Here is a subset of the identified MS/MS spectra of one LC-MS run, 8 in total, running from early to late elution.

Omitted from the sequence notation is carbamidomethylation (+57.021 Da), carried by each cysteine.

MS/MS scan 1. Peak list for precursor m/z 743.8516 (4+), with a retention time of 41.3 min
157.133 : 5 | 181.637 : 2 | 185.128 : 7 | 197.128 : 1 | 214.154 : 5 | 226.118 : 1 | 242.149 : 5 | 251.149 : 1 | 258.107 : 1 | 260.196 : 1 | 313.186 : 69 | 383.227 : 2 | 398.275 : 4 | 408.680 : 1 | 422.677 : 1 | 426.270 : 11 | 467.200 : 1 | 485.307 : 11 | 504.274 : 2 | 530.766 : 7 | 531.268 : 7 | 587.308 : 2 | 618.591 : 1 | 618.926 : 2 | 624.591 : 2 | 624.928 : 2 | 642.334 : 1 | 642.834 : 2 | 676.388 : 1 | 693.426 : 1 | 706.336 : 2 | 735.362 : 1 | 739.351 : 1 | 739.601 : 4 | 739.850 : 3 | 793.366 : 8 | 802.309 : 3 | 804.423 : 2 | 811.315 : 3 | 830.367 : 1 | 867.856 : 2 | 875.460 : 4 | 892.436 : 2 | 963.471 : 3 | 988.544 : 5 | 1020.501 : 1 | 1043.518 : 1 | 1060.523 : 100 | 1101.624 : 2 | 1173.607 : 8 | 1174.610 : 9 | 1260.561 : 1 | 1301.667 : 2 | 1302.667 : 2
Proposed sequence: EQWHGSHASAGNDEDIHILAFGDPQIK
Estimated probability: 90%
Organism: Saccharomyces cerevisiae
Peak assignments:
157.133 : 5 (?) | 181.637 : 2 (?) | 185.128 : 7 (?) | 197.128 : 1 (?) | 214.154 : 5 (?) | 226.118 : 1 (?) | 242.149 : 5 (?) | 251.149 : 1 (?) | 258.107 : 1 (b2+) | 260.196 : 1 (y2+) | 313.186 : 69 (?) | 383.227 : 2 (?) | 398.275 : 4 (?) | 408.680 : 1 (?) | 422.677 : 1 (b7-H2O++) | 426.270 : 11 (?) | 467.200 : 1 (b8++) | 485.307 : 11 (y4+) | 504.274 : 2 (?) | 530.766 : 7 (?) | 531.268 : 7 (?) | 587.308 : 2 (?) | 618.591 : 1 (?) | 618.926 : 2 (?) | 624.591 : 2 (b17+++) | 624.928 : 2 (b17+++ M+1) | 642.334 : 1 (?) | 642.834 : 2 (?) | 676.388 : 1 (y12++) | 693.426 : 1 (?) | 706.336 : 2 (?) | 735.362 : 1 (?) | 739.351 : 1 (prec-H2O++++) | 739.601 : 4 (prec-NH3++++) | 739.850 : 3 (prec-NH3++++ M+1) | 793.366 : 8 (?) | 802.309 : 3 (b15-H2O++) | 804.423 : 2 (y7+) | 811.315 : 3 (b15++) | 830.367 : 1 (?) | 867.856 : 2 (b16++) | 875.460 : 4 (y8+) | 892.436 : 2 (?) | 963.471 : 3 (?) | 988.544 : 5 (y9+) | 1020.501 : 1 (y19++) | 1043.518 : 1 (?) | 1060.523 : 100 (?) | 1101.624 : 2 (y10+) | 1173.607 : 8 (?) | 1174.610 : 9 (?) | 1260.561 : 1 (?) | 1301.667 : 2 (?) | 1302.667 : 2 (?)

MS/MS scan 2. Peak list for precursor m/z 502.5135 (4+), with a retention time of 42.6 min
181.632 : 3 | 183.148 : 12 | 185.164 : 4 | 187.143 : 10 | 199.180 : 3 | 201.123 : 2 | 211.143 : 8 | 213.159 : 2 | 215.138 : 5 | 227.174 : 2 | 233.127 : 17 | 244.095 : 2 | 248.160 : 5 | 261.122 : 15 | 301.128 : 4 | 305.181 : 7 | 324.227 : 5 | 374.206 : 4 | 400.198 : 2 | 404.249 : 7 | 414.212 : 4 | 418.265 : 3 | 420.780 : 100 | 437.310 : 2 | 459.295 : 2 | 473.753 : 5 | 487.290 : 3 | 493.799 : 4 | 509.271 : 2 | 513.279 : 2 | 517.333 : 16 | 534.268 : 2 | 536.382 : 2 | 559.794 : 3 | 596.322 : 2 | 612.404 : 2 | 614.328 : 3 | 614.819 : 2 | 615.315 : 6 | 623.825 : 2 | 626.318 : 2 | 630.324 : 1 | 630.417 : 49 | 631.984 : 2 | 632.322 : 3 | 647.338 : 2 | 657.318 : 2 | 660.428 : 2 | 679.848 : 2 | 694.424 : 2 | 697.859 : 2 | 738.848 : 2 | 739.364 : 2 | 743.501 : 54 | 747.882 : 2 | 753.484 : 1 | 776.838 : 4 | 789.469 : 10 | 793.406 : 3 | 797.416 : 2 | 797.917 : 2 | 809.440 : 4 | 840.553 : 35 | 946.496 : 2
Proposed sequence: LYHVTFQTAHDYLGLTK
Estimated probability: 90%
Organism: Saccharomyces cerevisiae
Peak assignments:
181.632 : 3 (?) | 183.148 : 12 (?) | 185.164 : 4 (?) | 187.143 : 10 (?) | 199.180 : 3 (?) | 201.123 : 2 (y4-NH3++) | 211.143 : 8 (?) | 213.159 : 2 (?) | 215.138 : 5 (?) | 227.174 : 2 (?) | 233.127 : 17 (?) | 244.095 : 2 (?) | 248.160 : 5 (y2+) | 261.122 : 15 (?) | 301.128 : 4 (?) | 305.181 : 7 (?) | 324.227 : 5 (?) | 374.206 : 4 (?) | 400.198 : 2 (?) | 404.249 : 7 (?) | 414.212 : 4 (b3+) | 418.265 : 3 (y4+) | 420.780 : 100 (?) | 437.310 : 2 (?) | 459.295 : 2 (?) | 473.753 : 5 (y8++) | 487.290 : 3 (?) | 493.799 : 4 (?) | 509.271 : 2 (y9++) | 513.279 : 2 (b4+) | 517.333 : 16 (?) | 534.268 : 2 (?) | 536.382 : 2 (?) | 559.794 : 3 (y10++) | 596.322 : 2 (b5-H2O+) | 612.404 : 2 (?) | 614.328 : 3 (b5+) | 614.819 : 2 (y11-H2O++) | 615.315 : 6 (y11-NH3++) | 623.825 : 2 (y11++) | 626.318 : 2 (?) | 630.324 : 1 (?) | 630.417 : 49 (?) | 631.984 : 2 (y16+++) | 632.322 : 3 (y16+++ M+1) | 647.338 : 2 (?) | 657.318 : 2 (b11++) | 660.428 : 2 (?) | 679.848 : 2 (?) | 694.424 : 2 (?) | 697.859 : 2 (?) | 738.848 : 2 (b12++) | 739.364 : 2 (y13-NH3++) | 743.501 : 54 (?) | 747.882 : 2 (y13++) | 753.484 : 1 (?) | 776.838 : 4 (?) | 789.469 : 10 (?) | 793.406 : 3 (?) | 797.416 : 2 (y14++) | 797.917 : 2 (y14++ M+1) | 809.440 : 4 (y7+) | 840.553 : 35 (?) | 946.496 : 2 (y8+)

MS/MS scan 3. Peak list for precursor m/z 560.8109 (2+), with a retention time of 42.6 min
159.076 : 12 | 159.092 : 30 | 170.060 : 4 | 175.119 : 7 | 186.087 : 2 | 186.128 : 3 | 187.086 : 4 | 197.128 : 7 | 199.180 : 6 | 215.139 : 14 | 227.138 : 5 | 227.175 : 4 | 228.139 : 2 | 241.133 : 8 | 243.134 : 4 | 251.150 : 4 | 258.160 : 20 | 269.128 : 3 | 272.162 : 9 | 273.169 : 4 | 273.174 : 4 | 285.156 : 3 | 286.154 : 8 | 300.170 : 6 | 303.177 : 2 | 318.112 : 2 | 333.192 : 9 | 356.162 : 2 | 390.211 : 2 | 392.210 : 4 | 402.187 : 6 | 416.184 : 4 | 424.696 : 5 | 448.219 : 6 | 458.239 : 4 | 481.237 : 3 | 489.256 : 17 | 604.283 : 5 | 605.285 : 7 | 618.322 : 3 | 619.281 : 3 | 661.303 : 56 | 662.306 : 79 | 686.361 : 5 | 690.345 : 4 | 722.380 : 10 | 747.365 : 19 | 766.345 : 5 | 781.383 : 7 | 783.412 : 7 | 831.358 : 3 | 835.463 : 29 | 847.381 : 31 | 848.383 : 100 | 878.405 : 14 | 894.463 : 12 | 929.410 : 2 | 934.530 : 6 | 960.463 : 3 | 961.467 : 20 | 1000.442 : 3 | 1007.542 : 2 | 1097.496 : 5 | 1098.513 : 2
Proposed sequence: WVLGYNLQK
Estimated probability: 90%
Organism: Saccharomyces cerevisiae
Peak assignments:
159.076 : 12 (?) | 159.092 : 30 (imm(W)) | 170.060 : 4 (?) | 175.119 : 7 (?) | 186.087 : 2 (?) | 186.128 : 3 (?) | 187.086 : 4 (?) | 197.128 : 7 (?) | 199.180 : 6 (?) | 215.139 : 14 (?) | 227.138 : 5 (?) | 227.175 : 4 (?) | 228.139 : 2 (?) | 241.133 : 8 (?) | 243.134 : 4 (?) | 251.150 : 4 (?) | 258.160 : 20 (a2+) | 269.128 : 3 (?) | 272.162 : 9 (?) | 273.169 : 4 (?) | 273.174 : 4 (?) | 285.156 : 3 (?) | 286.154 : 8 (b2+) | 300.170 : 6 (?) | 303.177 : 2 (?) | 318.112 : 2 (?) | 333.192 : 9 (?) | 356.162 : 2 (?) | 390.211 : 2 (?) | 392.210 : 4 (?) | 402.187 : 6 (?) | 416.184 : 4 (?) | 424.696 : 5 (?) | 448.219 : 6 (?) | 458.239 : 4 (?) | 481.237 : 3 (?) | 489.256 : 17 (?) | 604.283 : 5 (?) | 605.285 : 7 (?) | 618.322 : 3 (?) | 619.281 : 3 (?) | 661.303 : 56 (?) | 662.306 : 79 (?) | 686.361 : 5 (?) | 690.345 : 4 (?) | 722.380 : 10 (y6+) | 747.365 : 19 (?) | 766.345 : 5 (?) | 781.383 : 7 (?) | 783.412 : 7 (?) | 831.358 : 3 (?) | 835.463 : 29 (y7+) | 847.381 : 31 (?) | 848.383 : 100 (?) | 878.405 : 14 (?) | 894.463 : 12 (?) | 929.410 : 2 (?) | 934.530 : 6 (y8+) | 960.463 : 3 (?) | 961.467 : 20 (?) | 1000.442 : 3 (?) | 1007.542 : 2 (?) | 1097.496 : 5 (?) | 1098.513 : 2 (?)
Likely co-fragmented peptide: SALWGDWQR [z=2] - b2+ 159.076, y1+ 175.119, b3+ 272.162, y2+ 303.177, b4+ 458.239, y3+ 489.256, y4+ 604.283, y5+ 661.303, y6+ 847.381, y7+ 960.463

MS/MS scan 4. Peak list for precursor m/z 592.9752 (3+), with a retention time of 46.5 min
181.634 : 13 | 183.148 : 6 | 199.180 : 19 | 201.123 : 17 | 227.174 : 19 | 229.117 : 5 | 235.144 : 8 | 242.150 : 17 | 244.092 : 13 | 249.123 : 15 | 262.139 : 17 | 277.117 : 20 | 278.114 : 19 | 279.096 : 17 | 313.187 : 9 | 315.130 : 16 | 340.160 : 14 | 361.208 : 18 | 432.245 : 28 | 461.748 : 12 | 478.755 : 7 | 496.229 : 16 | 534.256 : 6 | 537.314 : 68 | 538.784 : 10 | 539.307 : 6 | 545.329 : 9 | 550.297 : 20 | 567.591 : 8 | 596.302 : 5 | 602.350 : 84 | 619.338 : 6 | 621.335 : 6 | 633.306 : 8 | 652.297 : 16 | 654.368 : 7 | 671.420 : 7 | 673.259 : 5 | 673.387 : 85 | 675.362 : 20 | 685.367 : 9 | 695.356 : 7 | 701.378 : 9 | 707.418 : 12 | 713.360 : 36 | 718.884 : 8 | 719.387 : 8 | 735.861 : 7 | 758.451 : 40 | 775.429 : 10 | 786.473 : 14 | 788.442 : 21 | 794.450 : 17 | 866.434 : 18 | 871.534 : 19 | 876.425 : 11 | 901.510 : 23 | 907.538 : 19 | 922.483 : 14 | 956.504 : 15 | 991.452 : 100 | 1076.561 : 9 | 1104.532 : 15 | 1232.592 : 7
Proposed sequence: TTHPLYYDIAGIAVDK
Estimated probability: 99%
Organism: Saccharomyces cerevisiae
Peak assignments:
181.634 : 13 (?) | 183.148 : 6 (?) | 199.180 : 19 (?) | 201.123 : 17 (internal-DI-CO) | 227.174 : 19 (?) | 229.117 : 5 (internal-DI) | 235.144 : 8 (?) | 242.150 : 17 (internal-IAG) | 244.092 : 13 (?) | 249.123 : 15 (?) | 262.139 : 17 (y2+) | 277.117 : 20 (?) | 278.114 : 19 (?) | 279.096 : 17 (internal-YD) | 313.187 : 9 (internal-AGIA) | 315.130 : 16 (?) | 340.160 : 14 (b3+) | 361.208 : 18 (y3+) | 432.245 : 28 (y4+) | 461.748 : 12 (?) | 478.755 : 7 (?) | 496.229 : 16 (b8++) | 534.256 : 6 (?) | 537.314 : 68 (?) | 538.784 : 10 (?) | 539.307 : 6 (?) | 545.329 : 9 (y5+) | 550.297 : 20 (b5+) | 567.591 : 8 (?) | 596.302 : 5 (?) | 602.350 : 84 (y6+) | 619.338 : 6 (?) | 621.335 : 6 (?) | 633.306 : 8 (?) | 652.297 : 16 (internal-PLYYD) | 654.368 : 7 (?) | 671.420 : 7 (?) | 673.259 : 5 (?) | 673.387 : 85 (y7+) | 675.362 : 20 (?) | 685.367 : 9 (a6+) | 695.356 : 7 (b6-H2O+) | 701.378 : 9 (?) | 707.418 : 12 (?) | 713.360 : 36 (b6+) | 718.884 : 8 (?) | 719.387 : 8 (y13++) | 735.861 : 7 (?) | 758.451 : 40 (?) | 775.429 : 10 (?) | 786.473 : 14 (y8+) | 788.442 : 21 (?) | 794.450 : 17 (?) | 866.434 : 18 (?) | 871.534 : 19 (?) | 876.425 : 11 (b7+) | 901.510 : 23 (?) | 907.538 : 19 (?) | 922.483 : 14 (?) | 956.504 : 15 (?) | 991.452 : 100 (b8+) | 1076.561 : 9 (?) | 1104.532 : 15 (b9+) | 1232.592 : 7 (b11+)

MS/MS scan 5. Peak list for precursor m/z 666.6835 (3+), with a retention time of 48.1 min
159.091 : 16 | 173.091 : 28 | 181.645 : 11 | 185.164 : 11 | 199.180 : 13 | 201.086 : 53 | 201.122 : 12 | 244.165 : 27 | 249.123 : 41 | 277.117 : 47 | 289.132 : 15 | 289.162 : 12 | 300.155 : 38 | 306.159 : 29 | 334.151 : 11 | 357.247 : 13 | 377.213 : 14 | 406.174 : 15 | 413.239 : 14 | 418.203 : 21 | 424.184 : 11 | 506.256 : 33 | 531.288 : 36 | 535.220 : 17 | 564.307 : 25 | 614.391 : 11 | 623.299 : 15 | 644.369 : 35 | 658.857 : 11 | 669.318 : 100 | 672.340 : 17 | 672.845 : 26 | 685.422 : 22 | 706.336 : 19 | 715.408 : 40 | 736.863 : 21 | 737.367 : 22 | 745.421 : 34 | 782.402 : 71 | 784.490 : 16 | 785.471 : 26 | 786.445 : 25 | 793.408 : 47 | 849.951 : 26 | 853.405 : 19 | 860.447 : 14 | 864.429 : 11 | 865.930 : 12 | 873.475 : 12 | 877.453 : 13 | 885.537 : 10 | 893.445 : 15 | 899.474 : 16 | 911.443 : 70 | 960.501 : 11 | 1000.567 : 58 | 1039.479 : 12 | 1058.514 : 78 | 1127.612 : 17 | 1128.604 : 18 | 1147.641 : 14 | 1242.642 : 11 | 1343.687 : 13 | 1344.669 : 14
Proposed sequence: AEVIIETDGPIDPFKEPK
Estimated probability: 99%
Organism: Saccharomyces cerevisiae
Peak assignments:
159.091 : 16 (?) | 173.091 : 28 (a2+) | 181.645 : 11 (?) | 185.164 : 11 (?) | 199.180 : 13 (?) | 201.086 : 53 (b2+) | 201.122 : 12 (?) | 244.165 : 27 (y2+) | 249.123 : 41 (?) | 277.117 : 47 (?) | 289.132 : 15 (?) | 289.162 : 12 (?) | 300.155 : 38 (b3+) | 306.159 : 29 (?) | 334.151 : 11 (?) | 357.247 : 13 (?) | 377.213 : 14 (?) | 406.174 : 15 (?) | 413.239 : 14 (b4+) | 418.203 : 21 (?) | 424.184 : 11 (?) | 506.256 : 33 (?) | 531.288 : 36 (?) | 535.220 : 17 (?) | 564.307 : 25 (y10++) | 614.391 : 11 (?) | 623.299 : 15 (?) | 644.369 : 35 (?) | 658.857 : 11 (?) | 669.318 : 100 (?) | 672.340 : 17 (y12++) | 672.845 : 26 (y12++ M+1) | 685.422 : 22 (?) | 706.336 : 19 (?) | 715.408 : 40 (?) | 736.863 : 21 (y13++) | 737.367 : 22 (y13++ M+1) | 745.421 : 34 (y6+) | 782.402 : 71 (?) | 784.490 : 16 (?) | 785.471 : 26 (?) | 786.445 : 25 (?) | 793.408 : 47 (y14++) | 849.951 : 26 (y15++) | 853.405 : 19 (?) | 860.447 : 14 (y7+) | 864.429 : 11 (?) | 865.930 : 12 (?) | 873.475 : 12 (?) | 877.453 : 13 (?) | 885.537 : 10 (?) | 893.445 : 15 (?) | 899.474 : 16 (y16++) | 911.443 : 70 (?) | 960.501 : 11 (?) | 1000.567 : 58 (?) | 1039.479 : 12 (?) | 1058.514 : 78 (?) | 1127.612 : 17 (y10+) | 1128.604 : 18 (?) | 1147.641 : 14 (?) | 1242.642 : 11 (y11+) | 1343.687 : 13 (y12+) | 1344.669 : 14 (?)
Likely co-fragmented peptide: KSEDFVFGESSAALLENR [z=3] - y2+ 289.162, y3+ 418.203, y4+ 531.288, y5+ 644.369, b6+ 706.336, y6+ 715.408, y7+ 786.445, b7+ 853.405, y8+ 873.475

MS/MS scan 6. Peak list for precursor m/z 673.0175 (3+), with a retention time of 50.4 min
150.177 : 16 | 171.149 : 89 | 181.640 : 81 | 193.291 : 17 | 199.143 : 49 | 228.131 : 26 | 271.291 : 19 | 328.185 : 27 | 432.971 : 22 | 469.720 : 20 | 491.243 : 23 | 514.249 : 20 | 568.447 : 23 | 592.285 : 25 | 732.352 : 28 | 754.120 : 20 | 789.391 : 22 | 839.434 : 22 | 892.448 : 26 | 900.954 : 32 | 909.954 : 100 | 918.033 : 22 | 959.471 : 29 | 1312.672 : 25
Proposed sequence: VVELLSNHCFLLTGATDK
Estimated probability: 90%
Organism: Saccharomyces cerevisiae
Peak assignments:
150.177 : 16 (?) | 171.149 : 89 (a2+) | 181.640 : 81 (?) | 193.291 : 17 (?) | 199.143 : 49 (b2+) | 228.131 : 26 (?) | 271.291 : 19 (?) | 328.185 : 27 (b3+) | 432.971 : 22 (?) | 469.720 : 20 (?) | 491.243 : 23 (y5+) | 514.249 : 20 (?) | 568.447 : 23 (?) | 592.285 : 25 (y6+) | 732.352 : 28 (y13++) | 754.120 : 20 (?) | 789.391 : 22 (?) | 839.434 : 22 (?) | 892.448 : 26 (?) | 900.954 : 32 (y16-H2O++) | 909.954 : 100 (y16++) | 918.033 : 22 (?) | 959.471 : 29 (y17++) | 1312.672 : 25 (b11+)

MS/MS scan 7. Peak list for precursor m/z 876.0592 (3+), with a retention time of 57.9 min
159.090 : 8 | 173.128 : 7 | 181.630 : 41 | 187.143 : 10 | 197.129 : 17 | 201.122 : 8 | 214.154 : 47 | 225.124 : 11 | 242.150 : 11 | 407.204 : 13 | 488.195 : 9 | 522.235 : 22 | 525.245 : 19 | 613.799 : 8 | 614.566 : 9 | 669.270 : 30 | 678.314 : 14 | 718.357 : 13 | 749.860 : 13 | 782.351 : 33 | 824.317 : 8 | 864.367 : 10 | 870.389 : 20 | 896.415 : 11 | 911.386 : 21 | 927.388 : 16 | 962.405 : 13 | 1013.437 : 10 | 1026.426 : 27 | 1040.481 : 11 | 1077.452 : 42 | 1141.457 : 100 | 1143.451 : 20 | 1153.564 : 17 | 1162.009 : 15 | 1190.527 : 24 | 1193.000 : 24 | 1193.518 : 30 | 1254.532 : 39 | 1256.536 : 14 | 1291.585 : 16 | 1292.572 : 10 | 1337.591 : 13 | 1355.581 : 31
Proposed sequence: QIGGWEDKDELTLDDELM[Oxidation]DMTR
Estimated probability: 90%
Organism: Saccharomyces cerevisiae
Peak assignments:
159.090 : 8 (imm(W)) | 173.128 : 7 (?) | 181.630 : 41 (?) | 187.143 : 10 (?) | 197.129 : 17 (?) | 201.122 : 8 (?) | 214.154 : 47 (a2+) | 225.124 : 11 (b2-NH3+) | 242.150 : 11 (b2+) | 407.204 : 13 (y3+) | 488.195 : 9 (internal-EDKD) | 522.235 : 22 (y4+) | 525.245 : 19 (b5-NH3+) | 613.799 : 8 (?) | 614.566 : 9 (?) | 669.270 : 30 (y5+) | 678.314 : 14 (b12-NH3++) | 718.357 : 13 (y6-CH4SO+) | 749.860 : 13 (?) | 782.351 : 33 (y6+) | 824.317 : 8 (?) | 864.367 : 10 (?) | 870.389 : 20 (prec-NH3+++) | 896.415 : 11 (b8-H2O+) | 911.386 : 21 (y7+) | 927.388 : 16 (?) | 962.405 : 13 (?) | 1013.437 : 10 (?) | 1026.426 : 27 (y8+) | 1040.481 : 11 (?) | 1077.452 : 42 (y9-CH4SO+) | 1141.457 : 100 (y9+) | 1143.451 : 20 (?) | 1153.564 : 17 (?) | 1162.009 : 15 (?) | 1190.527 : 24 (y10-CH4SO+) | 1193.000 : 24 (y20++) | 1193.518 : 30 (?) | 1254.532 : 39 (y10+) | 1256.536 : 14 (?) | 1291.585 : 16 (y11-CH4SO+) | 1292.572 : 10 (?) | 1337.591 : 13 (y11-H2O+) | 1355.581 : 31 (y11+)

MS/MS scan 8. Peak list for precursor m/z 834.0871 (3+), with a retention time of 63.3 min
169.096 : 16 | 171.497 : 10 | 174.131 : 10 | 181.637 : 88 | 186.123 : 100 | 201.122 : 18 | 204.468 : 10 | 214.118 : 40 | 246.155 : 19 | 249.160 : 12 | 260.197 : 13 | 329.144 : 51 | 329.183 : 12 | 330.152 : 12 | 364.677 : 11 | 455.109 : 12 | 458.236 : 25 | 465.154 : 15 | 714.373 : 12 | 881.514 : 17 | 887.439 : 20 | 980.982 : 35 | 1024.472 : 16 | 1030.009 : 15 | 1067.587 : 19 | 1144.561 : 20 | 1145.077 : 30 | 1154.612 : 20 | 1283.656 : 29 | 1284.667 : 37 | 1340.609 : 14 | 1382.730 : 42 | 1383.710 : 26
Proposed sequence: NVDIVDSMMLVESWHEELLLK
Estimated probability: 90%
Organism: Saccharomyces cerevisiae
Peak assignments:
169.096 : 16 (?) | 171.497 : 10 (?) | 174.131 : 10 (?) | 181.637 : 88 (?) | 186.123 : 100 (a2+) | 201.122 : 18 (?) | 204.468 : 10 (?) | 214.118 : 40 (b2+) | 246.155 : 19 (?) | 249.160 : 12 (?) | 260.197 : 13 (y2+) | 329.144 : 51 (b3+) | 329.183 : 12 (?) | 330.152 : 12 (?) | 364.677 : 11 (?) | 455.109 : 12 (?) | 458.236 : 25 (?) | 465.154 : 15 (?) | 714.373 : 12 (?) | 881.514 : 17 (y7+) | 887.439 : 20 (?) | 980.982 : 35 (?) | 1024.472 : 16 (?) | 1030.009 : 15 (y17++) | 1067.587 : 19 (y8+) | 1144.561 : 20 (?) | 1145.077 : 30 (?) | 1154.612 : 20 (y9+) | 1283.656 : 29 (y10+) | 1284.667 : 37 (y10+ M+1) | 1340.609 : 14 (?) | 1382.730 : 42 (y11+) | 1383.710 : 26 (?)

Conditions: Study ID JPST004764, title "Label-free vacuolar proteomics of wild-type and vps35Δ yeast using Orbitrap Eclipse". Species: Saccharomyces cerevisiae. The sample: strain: BY4741; material: isolated vacuoles; genotype: vps35 deletion; time: stationary phase. Enzyme used for proteolysis: trypsin. Data were collected with HCD fragmentation on Orbitrap Eclipse.